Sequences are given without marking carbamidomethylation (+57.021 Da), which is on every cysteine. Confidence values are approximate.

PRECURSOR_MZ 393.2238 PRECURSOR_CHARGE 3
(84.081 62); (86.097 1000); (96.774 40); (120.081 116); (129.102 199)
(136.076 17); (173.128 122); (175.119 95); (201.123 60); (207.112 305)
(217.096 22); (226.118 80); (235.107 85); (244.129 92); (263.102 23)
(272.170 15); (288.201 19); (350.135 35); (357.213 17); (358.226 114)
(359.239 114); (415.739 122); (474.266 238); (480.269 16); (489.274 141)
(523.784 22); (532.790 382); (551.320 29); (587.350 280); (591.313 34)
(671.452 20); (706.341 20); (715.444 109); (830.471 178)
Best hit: ISFDKIDAIR
Match confidence: almost certain
Modified residues: none
Molecular formula: C53H88N14O16
Calculated mass: 1176.6503 Da
Precursor mass error: -0.6 ppm
Peptide ends: one end was not made by the enzyme
Peak identities: 86.097 (L/I immonium), 532.790 (y9^2), 207.112 (SF-CO internal), 587.350 (y5), 474.266 (y4), 830.471 (y7), 489.274 (y8^2), 415.739 (y7^2), 173.128 (a2), 120.081 (F immonium), 359.239 (y3), 358.226 (y6^2), 715.444 (y6), 175.119 (y1), 244.129 (DK internal), 235.107 (SF internal), 84.081 (K-NH3 immonium), 201.123 (b2), 350.135 (SFD internal), 591.313 (b5), 263.102 (FD internal), 523.784 (y9-H2O^2), 217.096 (SF-H2O internal), 288.201 (y2), 357.213 (DKI internal), 480.269 (y8-H2O^2)

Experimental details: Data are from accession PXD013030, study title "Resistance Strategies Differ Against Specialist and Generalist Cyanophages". The sample: organism: Synechococcus; treatment: cyanophage infection. Digested with trypsin. MS2 spectra: HCD, acquired on Q Exactive.